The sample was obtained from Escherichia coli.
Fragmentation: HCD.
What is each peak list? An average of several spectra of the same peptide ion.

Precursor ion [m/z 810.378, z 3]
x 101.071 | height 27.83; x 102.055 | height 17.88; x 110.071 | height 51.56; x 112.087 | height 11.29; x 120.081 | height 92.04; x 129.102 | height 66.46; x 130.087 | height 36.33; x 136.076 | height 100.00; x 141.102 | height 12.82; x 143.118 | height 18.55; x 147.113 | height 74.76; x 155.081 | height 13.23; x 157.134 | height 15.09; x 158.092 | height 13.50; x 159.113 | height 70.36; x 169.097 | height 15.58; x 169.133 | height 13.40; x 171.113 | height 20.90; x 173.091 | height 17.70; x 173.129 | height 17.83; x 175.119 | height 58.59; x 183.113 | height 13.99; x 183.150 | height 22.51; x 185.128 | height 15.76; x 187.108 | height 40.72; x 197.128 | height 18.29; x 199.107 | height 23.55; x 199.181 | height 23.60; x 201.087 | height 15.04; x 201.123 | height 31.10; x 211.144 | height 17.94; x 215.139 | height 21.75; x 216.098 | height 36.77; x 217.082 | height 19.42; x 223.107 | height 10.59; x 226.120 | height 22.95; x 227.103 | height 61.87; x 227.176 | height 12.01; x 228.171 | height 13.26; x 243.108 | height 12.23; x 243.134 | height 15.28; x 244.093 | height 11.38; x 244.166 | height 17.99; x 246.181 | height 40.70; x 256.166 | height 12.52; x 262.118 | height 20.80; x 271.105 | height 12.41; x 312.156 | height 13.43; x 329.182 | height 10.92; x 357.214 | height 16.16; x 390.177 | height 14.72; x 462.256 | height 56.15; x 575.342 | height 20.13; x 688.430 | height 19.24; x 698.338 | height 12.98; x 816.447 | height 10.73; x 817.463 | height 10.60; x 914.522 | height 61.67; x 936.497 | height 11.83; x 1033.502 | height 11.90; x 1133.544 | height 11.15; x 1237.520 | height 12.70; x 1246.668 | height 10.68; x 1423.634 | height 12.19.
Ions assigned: 147.113 y(1) +K | 246.181 y(2) +V | 462.256 y(4) +SE | 575.342 y(5) +I | 688.430 y(6) +L | 817.463 y(7) +E | 914.522 y(8) +P | 187.108 b(2) +VS | 129.102 y(1)-H2O | 130.087 y(1)-NH3 | 228.171 y(2)-H2O | 357.214 y(3)-H2O | 169.097 b(2)-H2O | 226.120 b(3)-H2O | 159.113 a(2) | 143.118 internal-GL-CO | 171.113 internal-GL | 173.129 internal-IS-CO | 183.113 internal-IS-H2O | 183.150 internal-LP-CO | 199.107 internal-PE-CO | 199.181 internal-LI-CO | 201.123 internal-IS | 211.144 internal-LP | 215.139 internal-EL-CO | 217.082 internal-SE | 227.103 internal-PE | 227.176 internal-LI | 243.134 internal-EL | 102.055 imm E | 120.081 imm F | 136.076 imm Y
Leading candidate: VSGGSYEYFEGM(+15.99)GLPELISEVK, carrying a sodium ion in place of a proton (+21.982 Da) at an undetermined site
Reliability: 0.90
Next best: n/a
From protein: Dipeptide-binding protein (dppA, P23847)
Species: Escherichia coli